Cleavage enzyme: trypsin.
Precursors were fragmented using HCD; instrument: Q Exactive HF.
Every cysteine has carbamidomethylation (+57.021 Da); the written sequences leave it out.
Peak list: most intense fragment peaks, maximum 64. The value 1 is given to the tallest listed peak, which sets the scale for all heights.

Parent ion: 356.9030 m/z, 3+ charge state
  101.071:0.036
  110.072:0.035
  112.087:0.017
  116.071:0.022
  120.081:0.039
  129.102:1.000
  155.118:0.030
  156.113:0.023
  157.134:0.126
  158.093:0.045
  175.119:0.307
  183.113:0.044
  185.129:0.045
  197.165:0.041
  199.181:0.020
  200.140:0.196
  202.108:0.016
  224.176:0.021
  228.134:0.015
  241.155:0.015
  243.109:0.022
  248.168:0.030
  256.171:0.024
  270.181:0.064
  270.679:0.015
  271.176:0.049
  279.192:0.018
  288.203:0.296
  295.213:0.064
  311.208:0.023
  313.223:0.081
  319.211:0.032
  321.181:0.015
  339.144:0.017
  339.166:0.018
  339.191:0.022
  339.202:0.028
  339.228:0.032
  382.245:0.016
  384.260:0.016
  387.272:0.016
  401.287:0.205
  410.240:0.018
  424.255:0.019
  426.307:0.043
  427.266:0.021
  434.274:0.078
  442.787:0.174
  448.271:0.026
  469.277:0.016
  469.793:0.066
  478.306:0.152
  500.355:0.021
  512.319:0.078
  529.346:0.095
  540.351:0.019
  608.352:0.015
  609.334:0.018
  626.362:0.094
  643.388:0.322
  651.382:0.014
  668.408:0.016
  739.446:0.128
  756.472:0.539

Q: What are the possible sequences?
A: LAKLNQLLR (0.99)

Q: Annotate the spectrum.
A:
- Imm-Q, 101.07
- Imm-R-17, 112.09
- a2, 157.13
- y1-17, 158.09
- y1, 175.12
- b2, 185.13
- int. AK, 200.14
- int. LN, 228.13
- int. NQ, 243.11
- b5^2, 270.68
- y2-17, 271.18
- y2, 288.20
- b3-18, 295.21
- b3, 313.22
- b7-18^2, 382.25
- y3-17, 384.26
- y3, 401.29
- b4, 426.31
- int. AKLN, 427.27
- y7-17^2, 434.27
- y7^2, 442.79
- int. LNQL, 469.28
- y8-17^2, 469.79
- y8^2, 478.31
- y4-17, 512.32
- y4, 529.35
- b5, 540.35
- y5-17, 626.36
- y5, 643.39
- b6-17, 651.38
- b6, 668.41
- y6-17, 739.45
- y6, 756.47

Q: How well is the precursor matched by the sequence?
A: The theoretical m/z is 356.9011, which gives an error of +5.3 ppm.

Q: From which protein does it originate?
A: Enolase 1 (ENO1, P00924, Saccharomyces cerevisiae), residues 407 to 415 (shared; other genes: 1).